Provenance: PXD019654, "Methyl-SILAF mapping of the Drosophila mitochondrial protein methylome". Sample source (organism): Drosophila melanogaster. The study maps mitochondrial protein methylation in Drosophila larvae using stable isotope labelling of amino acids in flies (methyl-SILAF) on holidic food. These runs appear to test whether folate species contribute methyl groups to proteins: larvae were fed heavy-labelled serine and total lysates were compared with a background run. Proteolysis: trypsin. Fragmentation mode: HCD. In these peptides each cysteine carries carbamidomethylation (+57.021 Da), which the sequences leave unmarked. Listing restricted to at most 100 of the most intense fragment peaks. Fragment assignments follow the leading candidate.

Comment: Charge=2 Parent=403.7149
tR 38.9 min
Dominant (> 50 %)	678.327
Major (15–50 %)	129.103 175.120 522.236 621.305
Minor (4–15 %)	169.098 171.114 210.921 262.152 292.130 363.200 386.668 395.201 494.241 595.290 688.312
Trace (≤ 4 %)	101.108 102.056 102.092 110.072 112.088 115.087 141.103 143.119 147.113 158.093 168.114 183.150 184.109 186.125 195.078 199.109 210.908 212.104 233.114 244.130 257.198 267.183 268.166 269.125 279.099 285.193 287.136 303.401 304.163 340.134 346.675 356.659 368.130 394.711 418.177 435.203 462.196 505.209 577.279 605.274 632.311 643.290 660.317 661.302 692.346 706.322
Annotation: 101.108 a1, 102.056 immonium E, 112.088 immonium R-NH3, 158.093 y1-NH3, 168.114 b2-H2O, 169.098 b2-NH3, 175.120 y1, 186.125 b2, 244.130 internal GVS, 257.198 a3, 267.183 b3-H2O, 268.166 b3-NH3, 285.193 b3, 287.136 y2-NH3, 304.163 y2, 394.711 precursor-H2O^2, 395.201 precursor-NH3^2, 418.177 y3-NH3, 435.203 y3, 505.209 y4-NH3, 522.236 y4, 621.305 y5, 632.311 b6, 660.317 y6-H2O, 661.302 y6-NH3, 678.327 y6
Putative peptide: KGVSMER
ID confidence: 99%
Other possibilities: nothing close
Elemental formula: C32H59N11O11S
Precursor error: +4.5 ppm
Cleavages seen: 6 of 6
Protein match: Delta(3,5)-Delta(2,4)-dienoyl-CoA isomerase, mitochondrial (Dmel\CG9577, Q9W5W8)
Location: 124-130
Taxon: Drosophila melanogaster
Observed mass: 805.415 Da
Order taken from the database: none